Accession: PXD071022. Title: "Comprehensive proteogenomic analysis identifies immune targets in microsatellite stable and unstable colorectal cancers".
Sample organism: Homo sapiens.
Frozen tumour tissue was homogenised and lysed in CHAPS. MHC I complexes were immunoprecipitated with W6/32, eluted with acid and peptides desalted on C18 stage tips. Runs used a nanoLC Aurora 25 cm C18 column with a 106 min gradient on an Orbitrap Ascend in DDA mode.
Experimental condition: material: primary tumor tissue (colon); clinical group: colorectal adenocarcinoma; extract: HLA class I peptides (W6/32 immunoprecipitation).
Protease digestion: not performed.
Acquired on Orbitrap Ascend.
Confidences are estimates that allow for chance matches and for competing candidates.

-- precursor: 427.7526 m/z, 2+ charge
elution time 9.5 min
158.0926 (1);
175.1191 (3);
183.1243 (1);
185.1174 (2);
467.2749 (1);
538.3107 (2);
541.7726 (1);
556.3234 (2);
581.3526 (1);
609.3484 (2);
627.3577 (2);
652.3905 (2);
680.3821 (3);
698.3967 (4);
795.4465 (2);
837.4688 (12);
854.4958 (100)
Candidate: RAAPAAAAR
Chance of being right: 90%
Calculated monoisotopic mass: 853.4882 Da; Mass error: +2.8 ppm; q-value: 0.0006; Taxon: Homo sapiens
Peaks accounted for:
m/z 175.12: y(1)
m/z 556.32: y(6)
m/z 627.36: y(7)
m/z 698.40: y(8)
m/z 467.27: b(5)
m/z 538.31: b(6)
m/z 609.35: b(7)
m/z 680.38: b(8)
m/z 158.09: y(1)-NH3
m/z 581.35: a(7)
m/z 652.39: a(8)
m/z 854.50: p